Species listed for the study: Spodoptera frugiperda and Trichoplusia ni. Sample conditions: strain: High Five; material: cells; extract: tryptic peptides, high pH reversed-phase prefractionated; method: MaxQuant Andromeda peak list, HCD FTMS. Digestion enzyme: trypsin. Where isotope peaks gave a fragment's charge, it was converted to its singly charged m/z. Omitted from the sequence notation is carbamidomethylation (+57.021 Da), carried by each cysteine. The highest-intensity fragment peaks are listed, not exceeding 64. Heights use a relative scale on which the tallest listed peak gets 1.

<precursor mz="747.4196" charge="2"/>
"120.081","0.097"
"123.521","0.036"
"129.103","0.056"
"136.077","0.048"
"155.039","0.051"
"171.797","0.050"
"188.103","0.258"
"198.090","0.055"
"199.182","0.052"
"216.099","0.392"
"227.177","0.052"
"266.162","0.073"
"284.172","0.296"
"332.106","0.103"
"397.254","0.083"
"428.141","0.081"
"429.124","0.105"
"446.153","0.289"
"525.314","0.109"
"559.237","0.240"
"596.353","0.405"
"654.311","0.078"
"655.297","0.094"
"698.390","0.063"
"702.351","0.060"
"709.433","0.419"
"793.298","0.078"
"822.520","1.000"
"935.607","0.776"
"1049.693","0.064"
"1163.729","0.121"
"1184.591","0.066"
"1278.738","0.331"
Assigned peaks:
mz,ion
822.520,y(7)
935.607,y(8)
709.433,y(6)
596.353,y(5)
216.099,b(2)
1278.738,y(11)
284.172,y(2)
446.153,b(4)
188.103,a(2)
559.237,b(5)
1163.729,y(10)
525.314,y(4)
429.124,b(4)-17
655.297,b(6)-17
397.254,y(3)
428.141,b(4)-18
654.311,b(6)-18
266.162,y(2)-18
129.103,y(1)-18
198.090,b(2)-18
199.182,int(LL-28)
227.177,int(LL)
Best hit: NTDDLLLLAQLHK
ID confidence: firm
Mods: none | Precursor error: -0.2 ppm | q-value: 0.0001 | Order not fixed by the main ion series: N1-T2, H12-K13